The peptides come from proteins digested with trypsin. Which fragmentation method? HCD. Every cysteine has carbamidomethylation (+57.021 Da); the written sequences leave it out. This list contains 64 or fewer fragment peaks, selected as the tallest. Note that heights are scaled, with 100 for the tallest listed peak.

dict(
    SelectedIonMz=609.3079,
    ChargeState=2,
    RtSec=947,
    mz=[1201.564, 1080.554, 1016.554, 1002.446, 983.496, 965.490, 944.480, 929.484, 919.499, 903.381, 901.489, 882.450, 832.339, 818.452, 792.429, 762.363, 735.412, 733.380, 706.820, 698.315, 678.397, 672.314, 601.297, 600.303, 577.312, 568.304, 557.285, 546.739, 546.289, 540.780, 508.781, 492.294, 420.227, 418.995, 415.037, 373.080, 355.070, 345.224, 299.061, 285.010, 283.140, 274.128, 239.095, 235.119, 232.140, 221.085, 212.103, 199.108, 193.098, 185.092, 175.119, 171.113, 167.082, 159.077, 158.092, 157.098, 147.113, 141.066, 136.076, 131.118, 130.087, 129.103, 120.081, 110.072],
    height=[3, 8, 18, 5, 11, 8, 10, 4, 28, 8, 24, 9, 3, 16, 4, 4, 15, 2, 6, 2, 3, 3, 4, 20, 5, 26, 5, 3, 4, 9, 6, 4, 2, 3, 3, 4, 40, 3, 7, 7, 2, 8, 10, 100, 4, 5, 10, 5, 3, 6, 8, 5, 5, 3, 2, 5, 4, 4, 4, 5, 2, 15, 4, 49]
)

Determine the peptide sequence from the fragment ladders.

Charge 2+ and m/z 609.3079 put the neutral mass of the precursor at 1216.601 Da.

y fragments, read from the C-terminus, starting with one water and one proton (19.018):
y1 175.119: +156.101 = R
y2 232.140: +57.021 = G
y3 345.224: +113.084 = L/I
y4 492.294: +147.070 = F
y6 678.397: +186.103 = a gap that could be S + V
y7 735.412: +57.015 = G
y8 882.450: +147.038 = M(+15.99)
y9 983.496: +101.046 = T
y10 1080.554: +97.058 = P
From the last y ion up to MH+: 137.05 = H

Sequence with mass gaps: HPTM[+15.9949]G<186.103>FLGR. Leu and Ile weigh the same, so both are written L.

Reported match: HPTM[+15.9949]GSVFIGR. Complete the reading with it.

Gap 186.103 -> SV (186.100)
Its calculated mass is 1216.602 Da, and the precursor gives 1216.601.

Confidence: confident
Peak labels:
  235.12 b2
  110.07 imm H
  919.50 y9-CH4SO
  600.30 prec-H2O++
  1016.55 y10-CH4SO
  818.45 y8-CH4SO
  735.41 y7
  983.50 y9
  882.45 y8
  540.78 y10++
  175.12 y1
  965.49 y9-H2O
  1080.55 y10
  508.78 y10-CH4SO++
  171.11 int. IG
  577.31 prec-CH4SO++
  199.11 int. PT
  232.14 y2
  492.29 y4
  120.08 imm F
  678.40 y6
  345.22 y3
  158.09 y1-NH3